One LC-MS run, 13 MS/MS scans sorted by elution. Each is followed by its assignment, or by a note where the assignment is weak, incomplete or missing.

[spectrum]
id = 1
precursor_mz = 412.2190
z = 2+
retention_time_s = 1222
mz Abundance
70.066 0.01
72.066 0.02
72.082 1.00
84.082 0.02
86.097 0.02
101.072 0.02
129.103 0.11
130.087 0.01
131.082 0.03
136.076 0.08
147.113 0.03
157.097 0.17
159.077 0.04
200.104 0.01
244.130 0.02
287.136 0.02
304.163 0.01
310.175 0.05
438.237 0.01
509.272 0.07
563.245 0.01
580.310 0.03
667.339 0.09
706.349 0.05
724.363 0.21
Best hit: VGSAAQYK
Certainty: near certain
Cleavages seen: 7 of 7
Identified fragments: 147.11 -> y1, 310.18 -> y2, 438.24 -> y3, 509.27 -> y4, 580.31 -> y5, 667.34 -> y6, 724.36 -> y7, 157.10 -> b2, 244.13 -> b3, 130.09 -> y1-17, 706.35 -> y7-18, 129.10 -> a2, 131.08 -> internal SA-28, 159.08 -> internal SA, 200.10 -> internal AQ, 287.14 -> internal GSAA, 72.08 -> imm V, 84.08 -> imm K-17, 101.07 -> imm Q, 136.08 -> imm Y

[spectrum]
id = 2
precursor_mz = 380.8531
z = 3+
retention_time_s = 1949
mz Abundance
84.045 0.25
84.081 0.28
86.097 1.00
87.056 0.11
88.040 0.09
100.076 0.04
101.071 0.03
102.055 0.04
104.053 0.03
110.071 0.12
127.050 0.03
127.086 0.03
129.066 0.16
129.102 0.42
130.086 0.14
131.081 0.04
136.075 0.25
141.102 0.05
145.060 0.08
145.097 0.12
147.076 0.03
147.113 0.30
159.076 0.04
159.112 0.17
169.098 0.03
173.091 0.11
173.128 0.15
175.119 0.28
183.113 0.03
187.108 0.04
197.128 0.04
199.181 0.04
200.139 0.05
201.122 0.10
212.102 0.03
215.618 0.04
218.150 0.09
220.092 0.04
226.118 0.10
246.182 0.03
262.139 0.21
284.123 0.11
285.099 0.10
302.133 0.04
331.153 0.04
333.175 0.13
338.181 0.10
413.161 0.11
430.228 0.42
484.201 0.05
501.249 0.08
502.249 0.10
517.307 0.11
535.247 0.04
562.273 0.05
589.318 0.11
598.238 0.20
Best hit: HM[Oxidation]QANLPADK
Certainty: near certain
Cleavages seen: 9 of 9
Identified fragments: 147.11 -> y1, 262.14 -> y2, 333.18 -> y3, 430.23 -> y4, 215.62 -> y4(2+), 502.25 -> y9(2+), 285.10 -> b2, 413.16 -> b3, 484.20 -> b4, 598.24 -> b5, 129.10 -> y1-18, 130.09 -> y1-17, 141.10 -> internal PA-28, 169.10 -> internal PA, 284.12 -> internal PAD, 84.05 -> imm Q-17, 84.08 -> imm K-17, 86.10 -> imm L/I, 87.06 -> imm N, 88.04 -> imm D, 101.07 -> imm Q, 104.05 -> imm M, 110.07 -> imm H

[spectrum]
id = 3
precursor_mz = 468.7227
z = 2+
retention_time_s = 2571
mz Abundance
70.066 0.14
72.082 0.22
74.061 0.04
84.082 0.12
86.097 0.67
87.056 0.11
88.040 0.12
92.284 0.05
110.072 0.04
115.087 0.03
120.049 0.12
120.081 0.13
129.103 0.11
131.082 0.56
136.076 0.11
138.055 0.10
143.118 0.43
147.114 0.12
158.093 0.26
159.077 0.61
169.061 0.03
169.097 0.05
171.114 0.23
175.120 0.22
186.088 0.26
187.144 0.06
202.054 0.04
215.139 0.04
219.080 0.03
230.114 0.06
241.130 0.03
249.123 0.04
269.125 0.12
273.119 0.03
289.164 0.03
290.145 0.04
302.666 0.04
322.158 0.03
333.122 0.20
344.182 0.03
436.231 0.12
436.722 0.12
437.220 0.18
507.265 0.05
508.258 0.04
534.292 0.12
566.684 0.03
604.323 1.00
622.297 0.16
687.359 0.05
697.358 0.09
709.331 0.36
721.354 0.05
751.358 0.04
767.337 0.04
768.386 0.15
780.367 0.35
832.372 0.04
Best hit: NAM[Oxidation]PAFGGR
Certainty: near certain
Cleavages seen: 6 of 8
Identified fragments: 175.12 -> y1, 289.16 -> y3, 436.23 -> y4, 507.27 -> y5, 604.32 -> y6, 302.67 -> y6(2+), 751.36 -> y7, 186.09 -> b2, 333.12 -> b3, 687.36 -> y7-64, 169.06 -> b2-17, 269.13 -> b3-64, 87.06 -> a1, 158.09 -> a2, 436.72 -> precursor-64(2+), 70.07 -> imm P, 120.08 -> imm F

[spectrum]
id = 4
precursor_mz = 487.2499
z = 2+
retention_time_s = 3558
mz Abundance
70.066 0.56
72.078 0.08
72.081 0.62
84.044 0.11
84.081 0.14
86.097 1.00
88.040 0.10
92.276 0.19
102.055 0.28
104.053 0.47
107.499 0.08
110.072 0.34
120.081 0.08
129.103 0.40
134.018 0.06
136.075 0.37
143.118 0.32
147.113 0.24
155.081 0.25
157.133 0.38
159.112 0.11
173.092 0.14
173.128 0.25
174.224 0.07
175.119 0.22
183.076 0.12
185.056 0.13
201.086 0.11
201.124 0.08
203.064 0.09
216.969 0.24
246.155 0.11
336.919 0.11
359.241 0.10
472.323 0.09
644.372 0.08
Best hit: EAEGDLIAR
Certainty: near certain
Cleavages seen: 6 of 8
Identified fragments: 175.12 -> y1, 246.16 -> y2, 359.24 -> y3, 472.32 -> y4, 644.37 -> y6, 201.09 -> b2, 183.08 -> b2-18, 102.06 -> a1, 173.09 -> a2, 84.04 -> imm E-18, 86.10 -> imm L/I, 88.04 -> imm D

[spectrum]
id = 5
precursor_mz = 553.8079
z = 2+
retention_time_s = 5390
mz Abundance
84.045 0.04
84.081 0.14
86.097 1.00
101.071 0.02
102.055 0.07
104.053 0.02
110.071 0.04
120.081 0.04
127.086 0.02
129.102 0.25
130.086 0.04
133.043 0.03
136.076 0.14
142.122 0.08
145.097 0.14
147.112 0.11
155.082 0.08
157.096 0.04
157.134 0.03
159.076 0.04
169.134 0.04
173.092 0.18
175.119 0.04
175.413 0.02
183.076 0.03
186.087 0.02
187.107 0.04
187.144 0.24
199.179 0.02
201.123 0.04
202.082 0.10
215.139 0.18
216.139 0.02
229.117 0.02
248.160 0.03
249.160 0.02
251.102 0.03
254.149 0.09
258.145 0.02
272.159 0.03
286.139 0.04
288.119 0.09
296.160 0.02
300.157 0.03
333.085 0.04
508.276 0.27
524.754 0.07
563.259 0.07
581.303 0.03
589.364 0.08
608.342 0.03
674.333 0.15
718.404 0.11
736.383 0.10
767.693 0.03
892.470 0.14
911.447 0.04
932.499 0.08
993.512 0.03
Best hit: LTGVEVPYTK
Certainty: near certain
Cleavages seen: 7 of 9
Identified fragments: 147.11 -> y1, 248.16 -> y2, 508.28 -> y4, 736.38 -> y6, 892.47 -> y8, 993.51 -> y9, 215.14 -> b2, 272.16 -> b3, 129.10 -> y1-18, 130.09 -> y1-17, 254.15 -> b3-18, 187.14 -> a2, 157.10 -> internal GV, 159.08 -> internal TG, 201.12 -> internal VE-28, 229.12 -> internal VE, 258.15 -> internal TGV, 286.14 -> internal GVE, 84.05 -> imm E-18, 84.08 -> imm K-17, 86.10 -> imm L/I, 102.06 -> imm E, 136.08 -> imm Y, 216.14 -> b2 isotope

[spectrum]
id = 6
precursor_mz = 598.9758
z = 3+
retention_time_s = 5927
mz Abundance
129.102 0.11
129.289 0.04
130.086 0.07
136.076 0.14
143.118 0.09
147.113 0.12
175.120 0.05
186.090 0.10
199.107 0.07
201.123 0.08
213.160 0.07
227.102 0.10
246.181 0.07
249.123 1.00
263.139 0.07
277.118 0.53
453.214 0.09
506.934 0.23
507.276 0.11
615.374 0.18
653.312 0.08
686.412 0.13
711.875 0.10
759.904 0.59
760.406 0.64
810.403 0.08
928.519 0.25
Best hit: FEPEINHGANAGLAGAVK
Certainty: very likely
Cleavages seen: 5 of 17
Identified fragments: 147.11 -> y1, 246.18 -> y2, 686.41 -> y8, 928.52 -> y11, 759.90 -> y16(2+), 506.93 -> y16(3+), 277.12 -> b2, 129.10 -> y1-18, 130.09 -> y1-17, 249.12 -> a2, 199.11 -> internal EP-28, 227.10 -> internal EP, 760.41 -> y16(2+) isotope

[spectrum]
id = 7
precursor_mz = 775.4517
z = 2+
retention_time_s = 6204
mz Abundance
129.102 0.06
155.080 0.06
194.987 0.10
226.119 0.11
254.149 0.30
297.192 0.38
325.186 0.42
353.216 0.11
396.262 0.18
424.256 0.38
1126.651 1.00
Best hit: APGVVPVVVSNPTVSK
Certainty: toss-up
Identified fragments: 1126.65 -> y11, 226.12 -> b3, 325.19 -> b4, 424.26 -> b5, 129.10 -> y1-18, 297.19 -> a4, 396.26 -> a5, 155.08 -> internal PG, 254.15 -> internal PGV, 353.22 -> internal PGVV

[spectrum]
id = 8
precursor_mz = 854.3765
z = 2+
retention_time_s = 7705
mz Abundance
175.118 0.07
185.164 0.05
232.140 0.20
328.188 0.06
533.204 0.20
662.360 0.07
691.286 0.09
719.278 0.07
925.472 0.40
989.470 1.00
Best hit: VGGGM[Oxidation]DWPDDGLM[Oxidation]IGR
Certainty: very likely
Cleavages seen: 5 of 15
Identified fragments: 175.12 -> y1, 232.14 -> y2, 662.36 -> y6, 989.47 -> y9, 533.20 -> b6, 719.28 -> b7, 925.47 -> y9-64, 691.29 -> a7

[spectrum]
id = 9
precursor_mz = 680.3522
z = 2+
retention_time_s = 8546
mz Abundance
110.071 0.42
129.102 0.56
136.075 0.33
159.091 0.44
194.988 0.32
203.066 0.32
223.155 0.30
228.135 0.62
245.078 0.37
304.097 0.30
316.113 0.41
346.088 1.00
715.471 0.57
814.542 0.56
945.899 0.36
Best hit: DEASGNAIARLSR
Certainty: very likely
Cleavages seen: 3 of 12
Identified fragments: 715.47 -> y6, 245.08 -> b2, 316.11 -> b3

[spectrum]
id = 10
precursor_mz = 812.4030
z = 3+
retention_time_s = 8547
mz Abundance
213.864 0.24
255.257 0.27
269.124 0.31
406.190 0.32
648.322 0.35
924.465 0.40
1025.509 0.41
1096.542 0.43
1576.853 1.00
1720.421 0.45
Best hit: GTQSGDDAKPPTALATLYLEDGSK
Certainty: toss-up
Identified fragments: 406.19 -> y4, 648.32 -> y6, 924.47 -> y8, 1025.51 -> y9, 1096.54 -> y10, 269.12 -> b3-18

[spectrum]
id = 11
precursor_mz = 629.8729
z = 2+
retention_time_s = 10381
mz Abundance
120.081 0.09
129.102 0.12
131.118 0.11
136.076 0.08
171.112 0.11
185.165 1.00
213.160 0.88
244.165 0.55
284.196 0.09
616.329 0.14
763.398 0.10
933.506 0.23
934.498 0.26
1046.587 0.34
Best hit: IVLGLFGDTVPK
Certainty: very likely
Cleavages seen: 5 of 11
Identified fragments: 244.17 -> y2, 616.33 -> y6, 763.40 -> y7, 933.51 -> y9, 1046.59 -> y10, 213.16 -> b2, 129.10 -> y1-18, 185.17 -> a2, 171.11 -> internal LG, 284.20 -> internal LGL, 120.08 -> imm F

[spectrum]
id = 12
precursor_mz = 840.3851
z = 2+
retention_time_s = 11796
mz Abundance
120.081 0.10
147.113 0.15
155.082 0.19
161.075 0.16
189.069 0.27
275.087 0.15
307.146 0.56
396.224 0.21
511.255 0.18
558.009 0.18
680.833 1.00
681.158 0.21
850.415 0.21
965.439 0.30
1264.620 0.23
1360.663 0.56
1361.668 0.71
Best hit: GMMPGIQDMLAEVC[Carbamidomethyl]K
Certainty: very likely
Cleavages seen: 6 of 14
Identified fragments: 147.11 -> y1, 307.15 -> y2, 850.42 -> y7, 965.44 -> y8, 1360.66 -> y12, 680.83 -> y12(2+), 189.07 -> b2, 161.08 -> a2, 155.08 -> internal PG, 396.22 -> internal PGIQ, 511.26 -> internal PGIQD, 1361.67 -> y12 isotope

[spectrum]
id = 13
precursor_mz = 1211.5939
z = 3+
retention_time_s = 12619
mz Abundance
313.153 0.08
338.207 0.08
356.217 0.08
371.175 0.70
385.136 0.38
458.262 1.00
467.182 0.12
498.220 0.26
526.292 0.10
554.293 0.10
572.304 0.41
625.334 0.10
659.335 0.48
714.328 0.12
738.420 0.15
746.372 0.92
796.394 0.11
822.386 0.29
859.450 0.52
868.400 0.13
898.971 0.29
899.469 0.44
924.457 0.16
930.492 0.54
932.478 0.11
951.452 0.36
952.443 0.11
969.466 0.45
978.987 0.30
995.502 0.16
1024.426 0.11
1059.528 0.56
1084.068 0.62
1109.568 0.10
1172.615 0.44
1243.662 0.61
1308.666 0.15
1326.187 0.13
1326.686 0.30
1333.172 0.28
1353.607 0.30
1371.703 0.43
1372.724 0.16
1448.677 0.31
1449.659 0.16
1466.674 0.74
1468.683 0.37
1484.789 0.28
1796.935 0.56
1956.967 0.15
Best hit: ELLSTYDFPGDDIPIC[Carbamidomethyl]PGSALQAIEALSSNPDVK
Certainty: near certain
Cleavages seen: 17 of 33
Identified fragments: 458.26 -> y4, 572.30 -> y5, 659.34 -> y6, 746.37 -> y7, 859.45 -> y8, 930.49 -> y9, 1059.53 -> y10, 1172.62 -> y11, 1243.66 -> y12, 1371.70 -> y13, 1484.79 -> y14, 1796.94 -> y18, 898.97 -> y18(2+), 1956.97 -> y19, 978.99 -> y19(2+), 1084.07 -> y21(2+), 356.22 -> b3, 822.39 -> b7, 969.47 -> b8, 1466.67 -> b13, 554.29 -> y5-18, 338.21 -> b3-18, 526.29 -> b5-18, 951.45 -> b8-18, 1448.68 -> b13-18, 313.15 -> internal PGSA, 371.18 -> internal PIC[Carbamidomethyl], 385.14 -> internal PGDD, 498.22 -> internal PGDDI, 899.47 -> y18(2+) isotope

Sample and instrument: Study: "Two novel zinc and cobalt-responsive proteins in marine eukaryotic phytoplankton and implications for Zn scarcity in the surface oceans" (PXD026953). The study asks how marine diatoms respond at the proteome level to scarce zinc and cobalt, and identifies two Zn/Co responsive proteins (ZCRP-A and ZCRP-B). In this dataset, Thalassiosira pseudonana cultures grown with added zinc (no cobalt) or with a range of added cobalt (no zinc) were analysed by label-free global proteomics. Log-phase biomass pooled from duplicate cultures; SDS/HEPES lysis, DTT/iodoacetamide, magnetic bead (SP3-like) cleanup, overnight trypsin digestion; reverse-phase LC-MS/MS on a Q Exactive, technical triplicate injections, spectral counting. The sample: organism: Thalassiosira pseudonana; strain: CCMP1335; material: whole cells; treatment: zinc added (no cobalt); time: log phase; medium: EDTA-buffered trace metal seawater medium. The enzyme used for digestion was trypsin. Which instrument? Q Exactive.